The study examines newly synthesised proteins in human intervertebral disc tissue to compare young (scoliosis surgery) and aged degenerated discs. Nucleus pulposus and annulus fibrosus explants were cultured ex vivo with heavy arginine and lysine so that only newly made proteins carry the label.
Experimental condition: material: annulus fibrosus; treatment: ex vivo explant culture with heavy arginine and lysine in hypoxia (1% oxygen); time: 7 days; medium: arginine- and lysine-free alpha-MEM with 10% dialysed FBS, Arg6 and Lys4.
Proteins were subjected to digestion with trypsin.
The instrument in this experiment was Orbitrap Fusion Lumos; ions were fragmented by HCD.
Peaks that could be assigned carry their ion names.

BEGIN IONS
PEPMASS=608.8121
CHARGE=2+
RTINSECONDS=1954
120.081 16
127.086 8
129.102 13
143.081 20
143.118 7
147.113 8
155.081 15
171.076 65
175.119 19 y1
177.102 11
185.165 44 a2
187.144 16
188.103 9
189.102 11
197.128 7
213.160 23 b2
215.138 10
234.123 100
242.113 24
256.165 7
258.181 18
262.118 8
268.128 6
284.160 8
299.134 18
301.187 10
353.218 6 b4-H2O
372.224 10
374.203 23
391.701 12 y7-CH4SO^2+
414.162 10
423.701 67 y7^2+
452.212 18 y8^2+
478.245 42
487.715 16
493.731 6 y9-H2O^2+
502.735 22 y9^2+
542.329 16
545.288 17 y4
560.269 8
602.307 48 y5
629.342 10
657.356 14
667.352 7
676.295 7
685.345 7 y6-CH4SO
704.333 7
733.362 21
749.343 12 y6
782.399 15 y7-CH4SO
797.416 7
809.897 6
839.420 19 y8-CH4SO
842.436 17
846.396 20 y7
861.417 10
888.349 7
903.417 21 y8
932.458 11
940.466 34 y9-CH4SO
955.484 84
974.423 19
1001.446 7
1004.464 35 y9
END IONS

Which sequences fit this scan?
LVTGPM(+15.99)GPC(+57.02)LR - 99%

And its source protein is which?
Inter-alpha-trypsin inhibitor heavy chain H6 (ITIH6, Q6UXX5), residues 1253 to 1263.

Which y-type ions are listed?
y1, y4, y5, y6, y7, y8 and y9.

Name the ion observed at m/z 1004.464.
The peak at m/z 1004.464 is assigned to y9, which represents the last 9 residues (TGPMGPCLR), charge 1+.